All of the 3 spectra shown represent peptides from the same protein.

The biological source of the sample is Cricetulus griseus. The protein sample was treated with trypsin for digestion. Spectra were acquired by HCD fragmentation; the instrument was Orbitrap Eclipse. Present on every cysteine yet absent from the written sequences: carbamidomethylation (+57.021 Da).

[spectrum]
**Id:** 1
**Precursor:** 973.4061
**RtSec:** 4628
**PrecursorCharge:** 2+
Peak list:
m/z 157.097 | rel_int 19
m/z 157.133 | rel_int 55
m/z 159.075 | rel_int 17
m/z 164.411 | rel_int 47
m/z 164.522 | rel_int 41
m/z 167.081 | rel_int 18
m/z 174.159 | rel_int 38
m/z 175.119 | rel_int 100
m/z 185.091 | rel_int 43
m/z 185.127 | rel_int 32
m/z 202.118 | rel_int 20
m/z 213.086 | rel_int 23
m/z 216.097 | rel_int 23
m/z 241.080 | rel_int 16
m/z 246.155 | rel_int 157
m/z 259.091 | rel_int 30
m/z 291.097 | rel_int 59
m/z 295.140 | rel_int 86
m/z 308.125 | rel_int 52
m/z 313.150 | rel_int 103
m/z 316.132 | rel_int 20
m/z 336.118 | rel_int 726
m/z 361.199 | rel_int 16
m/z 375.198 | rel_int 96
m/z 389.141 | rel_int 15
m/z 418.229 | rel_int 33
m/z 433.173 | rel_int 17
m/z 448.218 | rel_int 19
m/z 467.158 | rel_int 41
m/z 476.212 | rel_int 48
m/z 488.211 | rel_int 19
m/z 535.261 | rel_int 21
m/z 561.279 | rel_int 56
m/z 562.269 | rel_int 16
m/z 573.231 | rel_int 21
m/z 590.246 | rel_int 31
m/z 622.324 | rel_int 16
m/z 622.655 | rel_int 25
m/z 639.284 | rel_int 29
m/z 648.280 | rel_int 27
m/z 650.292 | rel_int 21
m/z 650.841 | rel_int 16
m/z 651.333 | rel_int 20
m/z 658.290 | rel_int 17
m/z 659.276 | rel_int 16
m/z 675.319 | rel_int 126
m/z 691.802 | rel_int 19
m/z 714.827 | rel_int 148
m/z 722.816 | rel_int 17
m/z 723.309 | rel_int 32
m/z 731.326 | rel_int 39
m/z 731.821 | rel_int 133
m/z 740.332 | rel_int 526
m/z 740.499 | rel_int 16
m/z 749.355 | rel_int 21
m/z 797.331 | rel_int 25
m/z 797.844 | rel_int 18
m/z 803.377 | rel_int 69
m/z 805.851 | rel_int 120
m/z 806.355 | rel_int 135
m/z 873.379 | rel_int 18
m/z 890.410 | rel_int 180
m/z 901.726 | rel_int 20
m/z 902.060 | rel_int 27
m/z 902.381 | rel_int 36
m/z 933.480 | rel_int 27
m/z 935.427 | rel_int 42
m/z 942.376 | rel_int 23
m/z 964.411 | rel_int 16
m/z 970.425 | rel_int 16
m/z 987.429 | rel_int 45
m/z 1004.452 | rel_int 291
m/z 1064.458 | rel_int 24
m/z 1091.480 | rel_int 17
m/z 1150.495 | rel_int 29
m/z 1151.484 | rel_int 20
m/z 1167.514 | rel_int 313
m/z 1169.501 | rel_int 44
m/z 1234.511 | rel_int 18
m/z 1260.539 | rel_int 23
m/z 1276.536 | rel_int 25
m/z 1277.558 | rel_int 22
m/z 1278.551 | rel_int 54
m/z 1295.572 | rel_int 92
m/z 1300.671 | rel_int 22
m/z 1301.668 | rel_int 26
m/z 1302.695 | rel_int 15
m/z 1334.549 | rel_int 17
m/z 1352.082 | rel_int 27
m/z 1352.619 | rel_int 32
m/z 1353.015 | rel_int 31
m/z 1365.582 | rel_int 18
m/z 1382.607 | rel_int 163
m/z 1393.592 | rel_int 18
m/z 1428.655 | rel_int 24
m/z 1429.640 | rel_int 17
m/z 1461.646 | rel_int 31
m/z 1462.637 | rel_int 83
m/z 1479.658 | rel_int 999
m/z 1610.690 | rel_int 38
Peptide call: DGYMPSQYNSQNWEAR
Assignment confidence: 99%
Alternatives: none
Interpreted peaks:
int(PS-CO) 157.10
int(PS-H2O) 167.08
y(1) 175.12
int(PS) 185.09
int(SQ) 216.10
y(2) 246.16
int(PSQ-H2O) 295.14
a(3) 308.13
int(PSQ) 313.15
int(MPS) 316.13
b(3) 336.12
y(3) 375.20
b(4) 467.16
int(PSQY) 476.21
y(4) 561.28
y(10)-H2O 2+ 639.28
y(5)-NH3 658.29
y(5) 675.32
y(11) 2+ 691.80
y(12)-H2O 2+ 731.33
y(12)-NH3 2+ 731.82
y(12) 2+ 740.33
y(6) 803.38
y(13) 2+ 805.85
y(13) 2+ isotope 806.36
y(7)-NH3 873.38
y(7) 890.41
precursor-H2O 2+ 964.41
y(8)-NH3 987.43
y(8) 1004.45
y(9)-NH3 1150.50
y(9) 1167.51
y(10)-H2O 1277.56
y(10)-NH3 1278.55
y(10) 1295.57
y(11)-NH3 1365.58
y(11) 1382.61
y(12)-H2O 1461.65
y(12)-NH3 1462.64
y(12) 1479.66
y(13) 1610.69

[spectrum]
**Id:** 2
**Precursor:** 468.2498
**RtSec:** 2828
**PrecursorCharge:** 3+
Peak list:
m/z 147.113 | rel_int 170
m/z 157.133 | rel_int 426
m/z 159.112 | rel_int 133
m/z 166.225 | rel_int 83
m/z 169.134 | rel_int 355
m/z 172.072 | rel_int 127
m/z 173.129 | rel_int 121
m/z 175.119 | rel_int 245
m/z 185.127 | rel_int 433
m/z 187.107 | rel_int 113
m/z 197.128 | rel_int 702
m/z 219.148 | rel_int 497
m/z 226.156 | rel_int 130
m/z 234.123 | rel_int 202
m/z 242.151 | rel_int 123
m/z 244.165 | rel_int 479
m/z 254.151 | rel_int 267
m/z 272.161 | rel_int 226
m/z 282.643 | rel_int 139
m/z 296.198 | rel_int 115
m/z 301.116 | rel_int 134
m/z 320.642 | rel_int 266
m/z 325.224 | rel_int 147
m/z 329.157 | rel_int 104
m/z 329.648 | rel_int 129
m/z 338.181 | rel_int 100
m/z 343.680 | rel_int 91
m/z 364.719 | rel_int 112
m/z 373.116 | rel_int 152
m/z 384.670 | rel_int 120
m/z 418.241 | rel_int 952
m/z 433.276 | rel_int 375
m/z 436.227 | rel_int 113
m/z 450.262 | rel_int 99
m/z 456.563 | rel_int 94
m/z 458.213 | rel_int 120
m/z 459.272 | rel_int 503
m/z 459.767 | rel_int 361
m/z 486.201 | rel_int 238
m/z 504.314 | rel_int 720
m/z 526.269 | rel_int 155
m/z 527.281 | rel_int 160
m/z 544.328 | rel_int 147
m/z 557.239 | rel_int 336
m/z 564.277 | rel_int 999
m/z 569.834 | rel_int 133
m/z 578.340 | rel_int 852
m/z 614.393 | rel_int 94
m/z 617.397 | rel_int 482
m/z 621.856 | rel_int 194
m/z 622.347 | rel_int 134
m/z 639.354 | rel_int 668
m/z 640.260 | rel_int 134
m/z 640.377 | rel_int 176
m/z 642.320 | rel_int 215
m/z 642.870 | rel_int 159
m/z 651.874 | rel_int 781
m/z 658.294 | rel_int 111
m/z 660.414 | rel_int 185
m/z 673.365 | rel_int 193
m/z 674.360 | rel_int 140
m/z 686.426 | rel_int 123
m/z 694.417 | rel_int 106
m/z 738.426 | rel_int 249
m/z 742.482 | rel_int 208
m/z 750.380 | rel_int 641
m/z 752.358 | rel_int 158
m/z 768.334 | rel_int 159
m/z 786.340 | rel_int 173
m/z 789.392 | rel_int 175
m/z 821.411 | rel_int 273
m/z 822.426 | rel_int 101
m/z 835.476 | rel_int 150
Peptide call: CPDIATQLAGTKK
Assignment confidence: 99%
Alternatives: none
Interpreted peaks:
y(1) 147.11
int(LAG) 242.15
y(7)-NH3 2+ 364.72
b(3) 373.12
y(4) 433.28
y(9) 2+ 459.27
b(4) 486.20
y(5) 504.31
b(5) 557.24
y(6) 617.40
y(12) 2+ 621.86
b(7)-H2O 768.33
b(7) 786.34

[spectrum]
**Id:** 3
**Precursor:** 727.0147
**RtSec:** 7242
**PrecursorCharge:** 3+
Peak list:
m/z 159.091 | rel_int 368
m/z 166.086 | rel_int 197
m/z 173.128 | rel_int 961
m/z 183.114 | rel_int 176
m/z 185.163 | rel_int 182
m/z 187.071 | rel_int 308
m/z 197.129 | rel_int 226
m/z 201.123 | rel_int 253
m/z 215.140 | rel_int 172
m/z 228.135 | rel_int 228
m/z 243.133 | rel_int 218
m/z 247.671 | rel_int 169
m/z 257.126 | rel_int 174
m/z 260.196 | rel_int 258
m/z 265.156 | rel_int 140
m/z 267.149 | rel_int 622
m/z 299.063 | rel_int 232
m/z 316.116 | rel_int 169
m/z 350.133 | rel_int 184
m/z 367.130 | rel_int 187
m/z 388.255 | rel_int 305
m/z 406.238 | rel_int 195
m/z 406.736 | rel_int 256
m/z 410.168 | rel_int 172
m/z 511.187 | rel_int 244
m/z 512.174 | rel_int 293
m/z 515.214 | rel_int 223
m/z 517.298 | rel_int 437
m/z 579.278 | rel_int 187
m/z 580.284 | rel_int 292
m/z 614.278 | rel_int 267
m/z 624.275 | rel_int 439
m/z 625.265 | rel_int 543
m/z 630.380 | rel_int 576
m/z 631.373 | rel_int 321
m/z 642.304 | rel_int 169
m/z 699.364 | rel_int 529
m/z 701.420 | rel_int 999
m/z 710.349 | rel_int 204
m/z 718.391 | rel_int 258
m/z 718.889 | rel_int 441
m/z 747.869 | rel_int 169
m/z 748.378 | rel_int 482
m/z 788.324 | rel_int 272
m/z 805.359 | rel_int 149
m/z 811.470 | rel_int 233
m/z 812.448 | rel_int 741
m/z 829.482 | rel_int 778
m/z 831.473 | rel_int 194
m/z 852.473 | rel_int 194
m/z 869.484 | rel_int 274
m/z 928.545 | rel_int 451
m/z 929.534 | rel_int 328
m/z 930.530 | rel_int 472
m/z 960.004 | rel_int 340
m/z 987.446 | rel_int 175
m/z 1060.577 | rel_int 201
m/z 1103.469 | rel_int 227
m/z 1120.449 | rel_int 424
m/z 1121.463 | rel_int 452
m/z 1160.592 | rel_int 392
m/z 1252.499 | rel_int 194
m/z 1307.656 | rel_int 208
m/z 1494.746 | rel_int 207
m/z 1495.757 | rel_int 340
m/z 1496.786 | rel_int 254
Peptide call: EGGGNNLYGEEMVQALEQLK
Assignment confidence: 99%
Alternatives: none
Interpreted peaks:
b(2) 187.07
y(2) 260.20
int(GEE) 316.12
int(YGE) 350.13
y(3) 388.26
y(7)-H2O 2+ 406.24
b(6)-H2O 511.19
b(6)-NH3 512.17
y(4) 517.30
b(7)-H2O 624.28
b(7)-NH3 625.27
y(5) 630.38
y(6) 701.42
b(8)-NH3 788.32
y(7)-H2O 811.47
y(7)-NH3 812.45
y(7) 829.48
y(8) 928.55
b(11) 1120.45
b(11) isotope 1121.46

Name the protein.
Glutathione synthetase (Gss, G3HAP7).

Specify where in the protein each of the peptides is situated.
DGYMPSQYNSQNWEAR (268-283), CPDIATQLAGTKK (294-306), EGGGNNLYGEEMVQALEQLK (368-387).

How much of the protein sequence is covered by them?
They cover 10% of the protein, 49 of its 474 residues.